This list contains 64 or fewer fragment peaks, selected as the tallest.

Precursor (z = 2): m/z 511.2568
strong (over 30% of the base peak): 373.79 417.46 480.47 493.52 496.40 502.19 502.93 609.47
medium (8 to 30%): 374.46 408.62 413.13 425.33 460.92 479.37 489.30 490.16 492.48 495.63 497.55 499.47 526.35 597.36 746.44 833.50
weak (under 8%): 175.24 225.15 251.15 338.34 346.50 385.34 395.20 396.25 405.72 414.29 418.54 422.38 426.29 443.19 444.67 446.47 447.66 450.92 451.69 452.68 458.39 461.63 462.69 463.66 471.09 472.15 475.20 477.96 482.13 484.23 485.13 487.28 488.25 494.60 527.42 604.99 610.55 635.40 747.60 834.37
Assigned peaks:
ion	m/z
y1	175.24
y2	338.34
y3	425.33
y4	496.40
y5	609.47
y6	746.44
y6 2+	373.79
y7	833.50
y7 2+	417.46
y8 2+	460.92
b4	413.13
b5	526.35
b6	597.36
y4-NH3	479.37
b4-H2O	395.20
precursor-H2O 2+	502.19
y3 isotope	426.29
y4 isotope	497.55
b5 isotope	527.42
y5 isotope	610.55
y6 isotope	747.60
y7 isotope	834.37
Leading candidate: TSSHLASYR (0.99)
Elemental formula: C43H68N14O15; Error: +0.2 ppm; Matched intensity: 60%; Backbone bonds with an ion: 8 of 8; Measured neutral mass: 1020.499 Da

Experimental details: The study's record names Bathymodiolus thermophilus and Bathymodiolus azoricus. Sample conditions: material: gill tissue. The protein sample was treated with trypsin for digestion. MS2 resolution: low (0.5 m/z tolerance).